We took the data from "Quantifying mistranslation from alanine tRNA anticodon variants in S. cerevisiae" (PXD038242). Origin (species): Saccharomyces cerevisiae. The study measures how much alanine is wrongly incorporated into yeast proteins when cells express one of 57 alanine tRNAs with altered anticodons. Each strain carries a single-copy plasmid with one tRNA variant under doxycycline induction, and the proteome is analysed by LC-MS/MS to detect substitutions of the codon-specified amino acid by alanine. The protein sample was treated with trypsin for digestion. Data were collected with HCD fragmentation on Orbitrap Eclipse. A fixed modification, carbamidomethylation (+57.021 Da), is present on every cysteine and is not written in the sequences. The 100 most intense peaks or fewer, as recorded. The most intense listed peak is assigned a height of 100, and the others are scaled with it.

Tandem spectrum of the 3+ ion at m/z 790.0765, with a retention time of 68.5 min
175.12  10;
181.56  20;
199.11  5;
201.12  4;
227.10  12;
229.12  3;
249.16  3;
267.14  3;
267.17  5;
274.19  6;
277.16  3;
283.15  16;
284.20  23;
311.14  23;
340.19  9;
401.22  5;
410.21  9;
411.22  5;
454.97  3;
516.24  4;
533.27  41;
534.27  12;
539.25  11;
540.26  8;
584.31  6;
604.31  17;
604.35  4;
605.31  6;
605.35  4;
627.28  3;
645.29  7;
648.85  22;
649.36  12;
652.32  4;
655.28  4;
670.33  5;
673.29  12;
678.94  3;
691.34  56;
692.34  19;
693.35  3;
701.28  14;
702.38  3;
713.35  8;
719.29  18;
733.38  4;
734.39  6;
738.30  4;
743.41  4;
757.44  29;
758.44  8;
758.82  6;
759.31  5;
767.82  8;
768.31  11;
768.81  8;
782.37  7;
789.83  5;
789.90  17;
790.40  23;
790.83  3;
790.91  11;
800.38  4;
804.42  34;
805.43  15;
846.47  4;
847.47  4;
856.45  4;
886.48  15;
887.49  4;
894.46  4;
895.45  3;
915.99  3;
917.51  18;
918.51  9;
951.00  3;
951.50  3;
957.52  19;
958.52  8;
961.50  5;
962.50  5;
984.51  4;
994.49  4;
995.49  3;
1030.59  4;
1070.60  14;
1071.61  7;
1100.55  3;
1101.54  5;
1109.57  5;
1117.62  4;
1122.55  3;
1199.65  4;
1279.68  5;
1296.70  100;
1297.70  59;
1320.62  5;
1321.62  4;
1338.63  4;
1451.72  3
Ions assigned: 175.12 y1, 533.27 y5, 267.14 y5++, 604.31 y6, 691.34 y7, 804.42 y8, 917.51 y9, 1030.59 y10, 1117.62 y11, 311.14 b2, 410.21 b3, 539.25 b4, 994.49 b8, 1122.55 b9, 1338.63 b11, 1451.72 b12, 516.24 y5-NH3, 1320.62 b11-H2O, 283.15 a2, 584.31 internal PSTK(+42.01)Q, 713.35 internal PSTK(+42.01)QE, 534.27 y5 13C, 605.31 y6 13C, 692.34 y7 13C, 693.35 y7 13C2, 805.43 y8 13C, 918.51 y9 13C, 995.49 b8 13C, 1321.62 b11-H2O 13C
Leading candidate: YFVEPSTK(+42.01)QESLLLSAPSSSR
How sure: 99%
Molecular formula: C105H166N26O36; Share of listed intensity explained: 34%; Backbone bonds with an ion: 13 of 20; Taxon: Saccharomyces cerevisiae